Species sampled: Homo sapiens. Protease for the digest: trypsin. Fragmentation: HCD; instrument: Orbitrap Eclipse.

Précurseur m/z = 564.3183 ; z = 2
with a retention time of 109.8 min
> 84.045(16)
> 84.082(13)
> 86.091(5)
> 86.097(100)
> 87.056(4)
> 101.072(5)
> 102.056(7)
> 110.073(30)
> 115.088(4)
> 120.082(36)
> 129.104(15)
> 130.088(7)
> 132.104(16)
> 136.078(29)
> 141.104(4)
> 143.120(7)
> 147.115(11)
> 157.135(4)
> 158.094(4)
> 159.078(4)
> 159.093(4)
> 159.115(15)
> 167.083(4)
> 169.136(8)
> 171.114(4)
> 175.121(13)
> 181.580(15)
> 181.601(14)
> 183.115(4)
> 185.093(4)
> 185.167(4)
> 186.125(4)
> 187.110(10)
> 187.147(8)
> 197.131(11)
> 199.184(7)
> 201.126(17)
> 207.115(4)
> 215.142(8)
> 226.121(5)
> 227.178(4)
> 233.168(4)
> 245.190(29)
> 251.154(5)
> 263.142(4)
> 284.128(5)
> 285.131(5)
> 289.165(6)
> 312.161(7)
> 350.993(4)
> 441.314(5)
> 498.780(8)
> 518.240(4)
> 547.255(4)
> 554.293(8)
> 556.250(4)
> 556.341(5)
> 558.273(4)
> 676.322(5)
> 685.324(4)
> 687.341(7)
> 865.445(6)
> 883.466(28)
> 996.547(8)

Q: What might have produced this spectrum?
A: SVGNTIDPVIL [99%]

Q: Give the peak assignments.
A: 86.097 imm(L/I), 87.056 imm(N), 132.104 y1, 159.115 a2, 187.110 b2, 226.121 b3-18, 227.178 y2-18, 245.190 y2, 312.161 internal DPV, 441.314 y4, 556.341 y5, 687.341 b7, 865.445 b9-18, 883.466 b9, 996.547 b10

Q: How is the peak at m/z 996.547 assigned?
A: The peak at m/z 996.547 belongs to b10, i.e. the first 10 residues (SVGNTIDPVI), charge 1+.

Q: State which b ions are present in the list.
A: b2, b7, b9 and b10.

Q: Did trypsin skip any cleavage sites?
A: Zero missed sites.